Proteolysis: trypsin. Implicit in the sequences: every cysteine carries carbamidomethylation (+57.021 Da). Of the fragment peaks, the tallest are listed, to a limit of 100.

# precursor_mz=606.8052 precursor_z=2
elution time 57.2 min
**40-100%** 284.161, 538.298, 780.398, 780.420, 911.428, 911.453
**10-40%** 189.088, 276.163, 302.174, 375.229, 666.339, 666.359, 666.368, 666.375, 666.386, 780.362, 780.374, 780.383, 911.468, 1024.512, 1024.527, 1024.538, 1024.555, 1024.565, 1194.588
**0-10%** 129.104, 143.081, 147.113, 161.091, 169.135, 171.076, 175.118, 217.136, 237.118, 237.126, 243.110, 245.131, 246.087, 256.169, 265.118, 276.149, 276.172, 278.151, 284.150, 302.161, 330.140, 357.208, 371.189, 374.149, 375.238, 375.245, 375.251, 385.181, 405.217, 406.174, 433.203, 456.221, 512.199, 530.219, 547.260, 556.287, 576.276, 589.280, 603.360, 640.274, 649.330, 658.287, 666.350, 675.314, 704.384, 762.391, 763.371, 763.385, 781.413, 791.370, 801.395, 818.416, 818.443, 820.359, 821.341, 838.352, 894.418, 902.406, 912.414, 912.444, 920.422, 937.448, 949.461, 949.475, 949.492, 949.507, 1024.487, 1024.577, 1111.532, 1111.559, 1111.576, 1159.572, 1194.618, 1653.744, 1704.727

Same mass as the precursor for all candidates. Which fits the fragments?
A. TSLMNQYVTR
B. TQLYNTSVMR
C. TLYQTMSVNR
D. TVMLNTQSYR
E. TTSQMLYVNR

A = TSLMNQYVTR. Matched b and y ions: 17 for A, 3 for B, 3 for C, 3 for D and 3 for E.

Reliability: 0.99
Peak annotations: 161.091: a2 | 171.076: b2-H2O | 175.118: y1 | 189.088: b2 | 217.136: int LM-CO | 243.110: int NQ | 245.131: int LM | 276.163: y2 | 284.161: b3-H2O | 302.174: b3 | 374.149: int MNQ | 375.238: y3 | 405.217: a4 | 406.174: int NQY | 433.203: b4 | 456.221: y7 2+ | 530.219: b5-NH3 | 538.298: y4 | 547.260: b5 | 556.287: y9 2+ | 649.330: y5-NH3 | 658.287: b6-NH3 | 666.359: y5 | 675.314: b6 | 762.391: y6-H2O | 763.371: y6-NH3 | 780.398: y6 | 820.359: b7-H2O | 821.341: b7-NH3 | 894.418: y7-NH3 | 911.428: y7 | 920.422: b8-NH3 | 937.448: b8 | 1024.527: y8 | 1111.559: y9